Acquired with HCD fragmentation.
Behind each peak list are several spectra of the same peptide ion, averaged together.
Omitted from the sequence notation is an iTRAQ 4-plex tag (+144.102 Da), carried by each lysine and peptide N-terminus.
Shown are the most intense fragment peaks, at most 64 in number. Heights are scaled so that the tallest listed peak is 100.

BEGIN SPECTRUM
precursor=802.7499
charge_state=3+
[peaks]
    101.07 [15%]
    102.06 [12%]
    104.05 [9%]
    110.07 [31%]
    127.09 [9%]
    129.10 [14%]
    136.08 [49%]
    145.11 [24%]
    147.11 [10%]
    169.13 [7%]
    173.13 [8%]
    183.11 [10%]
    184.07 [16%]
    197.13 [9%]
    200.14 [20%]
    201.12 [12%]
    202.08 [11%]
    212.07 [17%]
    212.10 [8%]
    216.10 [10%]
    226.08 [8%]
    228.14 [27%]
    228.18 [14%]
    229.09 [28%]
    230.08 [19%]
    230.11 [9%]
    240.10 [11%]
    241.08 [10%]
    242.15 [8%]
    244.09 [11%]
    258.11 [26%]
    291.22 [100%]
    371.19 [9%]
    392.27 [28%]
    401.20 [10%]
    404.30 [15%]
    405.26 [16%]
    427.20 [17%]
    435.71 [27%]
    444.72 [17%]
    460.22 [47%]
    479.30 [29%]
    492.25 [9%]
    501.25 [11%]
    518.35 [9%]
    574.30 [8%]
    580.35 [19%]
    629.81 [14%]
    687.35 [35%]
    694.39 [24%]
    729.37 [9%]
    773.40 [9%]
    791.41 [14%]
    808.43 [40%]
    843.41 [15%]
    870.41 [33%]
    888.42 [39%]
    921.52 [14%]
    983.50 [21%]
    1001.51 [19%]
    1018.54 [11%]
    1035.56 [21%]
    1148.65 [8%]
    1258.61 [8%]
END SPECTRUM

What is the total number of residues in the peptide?
The peptide is 19 residues long.

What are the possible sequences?
AEDLNNSIQELNINNTSTK
Estimated probability: 0.99
Lower-ranked matches: none in contention

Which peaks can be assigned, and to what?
{"291.22": "y1", "460.22": "b3", "808.43": "y6", "888.42": "b7", "687.35": "b5", "870.41": "b7-H2O", "479.30": "y3", "229.09": "int. NN", "392.27": "y2", "228.14": "int. LN", "258.11": "int. QE", "145.11": "intact tag", "694.39": "y5", "983.50": "b8-H2O", "1035.56": "y8", "200.14": "int. LN-CO", "580.35": "y4", "1001.51": "b8", "184.07": "int. NS-H2O", "101.07": "imm. Q", "921.52": "y7", "791.41": "y6-NH3", "201.12": "int. SI", "102.06": "imm. E", "1018.54": "y8-NH3", "240.10": "int. QE-H2O", "202.08": "int. NS", "216.10": "int. NT", "183.11": "int. SI-H2O", "371.19": "int. IQE", "230.11": "int. QE-CO", "242.15": "int. IQ", "173.13": "int. SI-CO", "1258.61": "b10", "1148.65": "y9"}

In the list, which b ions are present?
b3, b5, b7, b8 and b10.